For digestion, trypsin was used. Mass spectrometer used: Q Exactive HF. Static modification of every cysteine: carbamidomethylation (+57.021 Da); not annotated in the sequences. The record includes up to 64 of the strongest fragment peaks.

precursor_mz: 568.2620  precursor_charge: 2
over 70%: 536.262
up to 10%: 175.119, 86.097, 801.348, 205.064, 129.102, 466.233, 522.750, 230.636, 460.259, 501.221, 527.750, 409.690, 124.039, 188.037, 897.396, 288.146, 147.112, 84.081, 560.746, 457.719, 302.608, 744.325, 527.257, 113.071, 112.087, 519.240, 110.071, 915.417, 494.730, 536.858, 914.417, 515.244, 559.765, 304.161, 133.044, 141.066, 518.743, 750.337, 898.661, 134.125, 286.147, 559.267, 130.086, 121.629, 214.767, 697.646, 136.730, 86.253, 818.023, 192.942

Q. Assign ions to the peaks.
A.
ion	m/z
y1	175.119
y2	304.161
y3	460.259
y7++	409.690
y8++	466.233
b2	205.064
y2-H2O	286.147
y6-NH3	744.325
y7-NH3	801.348
y8-NH3++	457.719
b2-CH4SO	141.066
parent-CH4SO++	536.262
imm(L/I)	86.097
imm(R-NH3)	112.087

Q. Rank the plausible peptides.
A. GM(+15.99)LGGEDRER (very high, 99%)